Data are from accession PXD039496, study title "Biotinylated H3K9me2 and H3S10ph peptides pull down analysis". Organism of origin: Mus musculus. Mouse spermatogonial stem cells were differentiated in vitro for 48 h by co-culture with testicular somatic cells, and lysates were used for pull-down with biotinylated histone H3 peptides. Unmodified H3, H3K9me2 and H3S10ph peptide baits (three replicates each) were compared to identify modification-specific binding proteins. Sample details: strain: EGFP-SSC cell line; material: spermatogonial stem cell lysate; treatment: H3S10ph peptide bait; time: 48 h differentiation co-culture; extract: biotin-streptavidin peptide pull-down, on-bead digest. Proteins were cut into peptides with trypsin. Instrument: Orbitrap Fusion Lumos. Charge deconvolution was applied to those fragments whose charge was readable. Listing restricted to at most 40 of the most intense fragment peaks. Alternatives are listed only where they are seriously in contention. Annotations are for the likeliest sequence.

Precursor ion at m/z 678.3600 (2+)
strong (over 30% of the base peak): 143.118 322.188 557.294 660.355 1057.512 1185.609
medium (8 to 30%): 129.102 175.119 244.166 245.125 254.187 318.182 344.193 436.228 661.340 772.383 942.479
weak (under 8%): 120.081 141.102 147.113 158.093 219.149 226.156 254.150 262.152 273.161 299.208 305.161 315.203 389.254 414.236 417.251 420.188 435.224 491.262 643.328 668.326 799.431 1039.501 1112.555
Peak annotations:
- y10+, 1057.512
- a1+, 143.118
- y11+, 1185.609
- y5+, 557.294
- y2+, 244.166
- y9+, 942.479
- y1-H2O+, 129.102
- y7+, 772.383
- b2+, 299.208
- b3+, 414.236
- y2-H2O+, 226.156
- y10-H2O+, 1039.501
- b7+, 799.431
- y1+, 147.113
- y6-NH3+, 668.326
- b10+, 1112.555
Candidate: [+57.0215]-LKDGLSQPSEPK
Match probability: 80%
Close rivals: anything else, 20%
Measured neutral mass: 1354.705 Da